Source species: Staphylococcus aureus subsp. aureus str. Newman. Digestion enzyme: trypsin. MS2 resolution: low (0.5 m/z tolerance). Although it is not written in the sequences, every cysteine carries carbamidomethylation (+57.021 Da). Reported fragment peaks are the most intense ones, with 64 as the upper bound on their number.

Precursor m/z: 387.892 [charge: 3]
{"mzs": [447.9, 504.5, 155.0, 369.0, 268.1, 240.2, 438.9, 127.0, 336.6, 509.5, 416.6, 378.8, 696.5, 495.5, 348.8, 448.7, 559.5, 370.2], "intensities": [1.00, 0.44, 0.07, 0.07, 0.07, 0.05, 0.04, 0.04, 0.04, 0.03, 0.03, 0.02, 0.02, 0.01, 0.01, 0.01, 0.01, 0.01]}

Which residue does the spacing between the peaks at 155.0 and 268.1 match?
Gap 113.1: leucine or isoleucine (L/I), residue mass 113.1.

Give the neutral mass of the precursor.
1160.654 Da, found by subtracting 1.00728 from the m/z and multiplying the difference by 3.

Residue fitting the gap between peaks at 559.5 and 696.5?
The separation is 137.0, consistent with histidine (H) at residue mass 137.1.

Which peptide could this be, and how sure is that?
GPIPTHDLALK
Match probability: 99%
Other possibilities: none in contention

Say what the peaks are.
447.9,y8++
504.5,y9++
155.0,b2+
369.0,y10+++
268.1,b3+
240.2,a3+
438.9,y8-H2O++
127.0,a2+
336.6,y9+++
416.6,b8++
696.5,y6+
559.5,y5+

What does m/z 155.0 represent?
The annotation at m/z 155.0 is b2+, which stands for the first 2 residues (GP), charge 1+.

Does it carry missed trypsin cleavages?
Missed sites: 0.

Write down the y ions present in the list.
y5, y6, y8, y9 and y10.

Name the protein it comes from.
Phage cI-like repressor (NWMN_1921, A0A0H3KDZ7), residues 149 to 159.